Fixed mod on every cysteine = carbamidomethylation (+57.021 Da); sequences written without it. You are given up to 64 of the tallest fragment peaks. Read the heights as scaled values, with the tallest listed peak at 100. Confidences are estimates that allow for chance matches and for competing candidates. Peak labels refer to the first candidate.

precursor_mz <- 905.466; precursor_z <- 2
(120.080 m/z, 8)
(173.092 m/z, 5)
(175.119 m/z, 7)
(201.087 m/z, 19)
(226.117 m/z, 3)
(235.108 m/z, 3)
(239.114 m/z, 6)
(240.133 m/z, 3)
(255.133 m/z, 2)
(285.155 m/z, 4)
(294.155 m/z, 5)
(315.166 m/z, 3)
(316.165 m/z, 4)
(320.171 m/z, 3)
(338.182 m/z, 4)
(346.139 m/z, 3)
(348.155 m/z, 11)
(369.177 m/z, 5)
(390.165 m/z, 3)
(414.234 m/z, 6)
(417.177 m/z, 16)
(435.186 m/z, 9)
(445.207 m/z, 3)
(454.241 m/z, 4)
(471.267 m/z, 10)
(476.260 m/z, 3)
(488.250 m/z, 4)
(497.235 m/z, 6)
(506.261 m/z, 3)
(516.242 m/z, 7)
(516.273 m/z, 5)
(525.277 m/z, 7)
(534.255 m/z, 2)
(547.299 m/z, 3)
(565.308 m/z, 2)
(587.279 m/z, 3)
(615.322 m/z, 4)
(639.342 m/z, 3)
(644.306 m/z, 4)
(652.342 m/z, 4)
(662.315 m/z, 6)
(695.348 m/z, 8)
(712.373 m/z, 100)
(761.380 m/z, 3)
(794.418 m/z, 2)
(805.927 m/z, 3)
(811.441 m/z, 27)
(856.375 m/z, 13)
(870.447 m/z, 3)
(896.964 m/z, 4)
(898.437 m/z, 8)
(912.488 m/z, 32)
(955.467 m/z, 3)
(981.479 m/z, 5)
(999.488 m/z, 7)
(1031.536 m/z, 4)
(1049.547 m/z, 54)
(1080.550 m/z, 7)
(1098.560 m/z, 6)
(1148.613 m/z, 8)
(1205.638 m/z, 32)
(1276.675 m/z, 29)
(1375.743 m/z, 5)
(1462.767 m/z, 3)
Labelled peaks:
- 175.119: y1 +R
- 471.267: y4 +PQA
- 615.322: y6 +GS
- 712.373: y7 +P
- 811.441: y8 +V
- 912.488: y9 +T
- 1049.547: y10 +H
- 525.277: y10(2+)
- 1148.613: y11 +V
- 1205.638: y12 +G
- 1276.675: y13 +A
- 1375.743: y14 +V
- 1462.767: y15 +S
- 201.087: b2 +AQ[Deamidated]
- 348.155: b3 +F
- 435.186: b4 +S
- 534.255: b5 +V
- 662.315: b7 +AG
- 761.380: b8 +V
- 898.437: b9 +H
- 999.488: b10 +T
- 1098.560: b11 +V
- 454.241: y4-17
- 695.348: y7-17
- 794.418: y8-17
- 1031.536: y10-18
- 516.273: y10-18(2+)
- 417.177: b4-18
- 516.242: b5-18
- 587.279: b6-18
- 644.306: b7-18
- 981.479: b10-18
- 1080.550: b11-18
- 173.092: a2
- 506.261: a5
- 870.447: a9
- 226.117: internal PQ
- 235.108: internal FS
- 239.114: internal HT
- 294.155: internal GVH
- 315.166: internal SVAG
- 320.171: internal VHT-18
- 338.182: internal VHT
- 120.080: immonium F
Matches:
#1 AQ[Deamidated]FSVAGVHTVPGSPQAR (confidence 0.99)
Molecular formula: C79H124N24O25
Source protein: Tensin-1 (TNS1, Q9HBL0)
Species: Homo sapiens
Precursor neutral mass: 1808.917 Da
Residues the ladder does not order: A1-Q2, G13-S14, P15-A17

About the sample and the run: The sample originates from Homo sapiens. The digest was prepared with trypsin. Spectra were acquired by HCD fragmentation.